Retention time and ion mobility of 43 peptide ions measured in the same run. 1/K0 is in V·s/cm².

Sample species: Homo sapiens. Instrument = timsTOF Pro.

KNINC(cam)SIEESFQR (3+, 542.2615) RT 38.1 min; 1/K0 = 0.823
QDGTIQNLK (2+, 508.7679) RT 24.6 min; 1/K0 = 0.851
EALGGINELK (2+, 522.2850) RT 44.5 min; 1/K0 = 0.874
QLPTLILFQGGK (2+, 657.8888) RT 80.6 min; 1/K0 = 0.961
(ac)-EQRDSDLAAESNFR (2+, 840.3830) RT 43.4 min; 1/K0 = 1.058
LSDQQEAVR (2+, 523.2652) RT 18.8 min; 1/K0 = 0.845
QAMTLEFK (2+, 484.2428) RT 46.2 min; 1/K0 = 0.822
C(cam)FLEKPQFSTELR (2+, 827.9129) RT 50.6 min; 1/K0 = 1.057
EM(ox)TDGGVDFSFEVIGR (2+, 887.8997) RT 76.2 min; 1/K0 = 1.089
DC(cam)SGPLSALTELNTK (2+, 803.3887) RT 74.7 min; 1/K0 = 1.035
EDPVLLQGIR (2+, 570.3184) RT 57.6 min; 1/K0 = 0.898
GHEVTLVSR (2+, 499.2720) RT 21.4 min; 1/K0 = 0.836
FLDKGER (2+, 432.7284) RT 12.8 min; 1/K0 = 0.825
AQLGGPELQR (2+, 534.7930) RT 32.4 min; 1/K0 = 0.880
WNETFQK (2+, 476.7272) RT 31.1 min; 1/K0 = 0.809
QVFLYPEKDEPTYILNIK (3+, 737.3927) RT 76.5 min; 1/K0 = 0.965
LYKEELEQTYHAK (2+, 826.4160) RT 30.8 min; 1/K0 = 1.097
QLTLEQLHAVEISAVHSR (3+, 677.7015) RT 59.0 min; 1/K0 = 0.944
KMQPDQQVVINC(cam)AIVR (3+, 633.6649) RT 48.7 min; 1/K0 = 0.845
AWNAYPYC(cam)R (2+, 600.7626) RT 42.0 min; 1/K0 = 0.895
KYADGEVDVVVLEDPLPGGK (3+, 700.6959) RT 69.6 min; 1/K0 = 0.972
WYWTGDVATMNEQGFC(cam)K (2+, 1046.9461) RT 74.5 min; 1/K0 = 1.159
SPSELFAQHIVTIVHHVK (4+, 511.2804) RT 60.6 min; 1/K0 = 0.774
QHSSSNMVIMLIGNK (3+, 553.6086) RT 59.1 min; 1/K0 = 0.827
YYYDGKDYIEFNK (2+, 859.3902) RT 51.1 min; 1/K0 = 1.087
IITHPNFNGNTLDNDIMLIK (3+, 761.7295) RT 73.9 min; 1/K0 = 0.948
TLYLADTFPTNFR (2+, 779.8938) RT 77.8 min; 1/K0 = 1.036
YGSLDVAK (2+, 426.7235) RT 29.3 min; 1/K0 = 0.805
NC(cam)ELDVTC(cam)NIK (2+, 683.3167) RT 42.8 min; 1/K0 = 0.957
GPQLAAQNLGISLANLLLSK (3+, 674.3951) RT 105.4 min; 1/K0 = 0.970
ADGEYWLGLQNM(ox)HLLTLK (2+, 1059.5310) RT 78.3 min; 1/K0 = 1.292
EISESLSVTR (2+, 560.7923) RT 38.7 min; 1/K0 = 0.876
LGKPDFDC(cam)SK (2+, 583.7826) RT 26.1 min; 1/K0 = 0.878
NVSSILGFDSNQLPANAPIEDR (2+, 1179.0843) RT 79.4 min; 1/K0 = 1.266
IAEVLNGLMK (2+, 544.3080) RT 67.6 min; 1/K0 = 0.880
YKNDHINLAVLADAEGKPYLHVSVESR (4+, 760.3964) RT 62.3 min; 1/K0 = 0.951
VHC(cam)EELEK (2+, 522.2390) RT 11.8 min; 1/K0 = 0.864
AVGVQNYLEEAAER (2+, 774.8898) RT 60.4 min; 1/K0 = 1.038
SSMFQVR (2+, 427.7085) RT 35.3 min; 1/K0 = 0.783
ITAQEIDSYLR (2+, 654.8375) RT 63.2 min; 1/K0 = 0.958
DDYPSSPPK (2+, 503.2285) RT 25.2 min; 1/K0 = 0.835
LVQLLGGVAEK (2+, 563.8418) RT 55.4 min; 1/K0 = 0.911
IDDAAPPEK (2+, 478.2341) RT 19.7 min; 1/K0 = 0.825